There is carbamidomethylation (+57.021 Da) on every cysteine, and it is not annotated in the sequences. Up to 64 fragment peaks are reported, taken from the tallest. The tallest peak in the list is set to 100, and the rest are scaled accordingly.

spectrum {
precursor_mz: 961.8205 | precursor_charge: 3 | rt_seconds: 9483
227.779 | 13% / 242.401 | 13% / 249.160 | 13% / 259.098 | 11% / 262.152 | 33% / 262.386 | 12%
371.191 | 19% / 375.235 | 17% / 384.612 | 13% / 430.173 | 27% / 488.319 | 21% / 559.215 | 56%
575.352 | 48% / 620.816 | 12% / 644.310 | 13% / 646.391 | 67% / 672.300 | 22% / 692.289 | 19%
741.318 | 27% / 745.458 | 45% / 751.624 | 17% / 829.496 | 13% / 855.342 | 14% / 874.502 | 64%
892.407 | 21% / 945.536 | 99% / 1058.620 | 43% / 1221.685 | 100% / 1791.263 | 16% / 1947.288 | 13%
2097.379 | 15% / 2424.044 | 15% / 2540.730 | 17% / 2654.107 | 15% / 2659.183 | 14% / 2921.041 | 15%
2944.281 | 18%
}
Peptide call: DWQEIVSLYEADNVYLAEVASLLSR
Probability correct: 99%
Other candidates: n/a
Molecular formula: C130H199N31O43; Calculated mass: 2882.4338 Da; Error: +2.0 ppm; Cleavages seen: 13 of 24; Species: Sparus aurata; Observed mass: 2882.440 Da; Residues whose order the peaks leave open: D1-Q3, V6-V14, S24-R25
Labelled peaks:
y2	262.152
int. QEI	371.191
y3	375.235
b3	430.173
y4	488.319
b4	559.215
y5	575.352
a5	644.310
y6	646.391
b5	672.300
y7	745.458
y8	874.502
y9	945.536
y10	1058.620
y11	1221.685

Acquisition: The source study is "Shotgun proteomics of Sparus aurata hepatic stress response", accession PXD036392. Sample source (organism): Sparus aurata. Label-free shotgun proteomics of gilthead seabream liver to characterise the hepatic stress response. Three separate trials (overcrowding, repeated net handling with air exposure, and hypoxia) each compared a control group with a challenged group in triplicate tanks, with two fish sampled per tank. The sample: material: liver; trial: overcrowding; time: 54 days. Digested with trypsin. Data acquired on Q Exactive.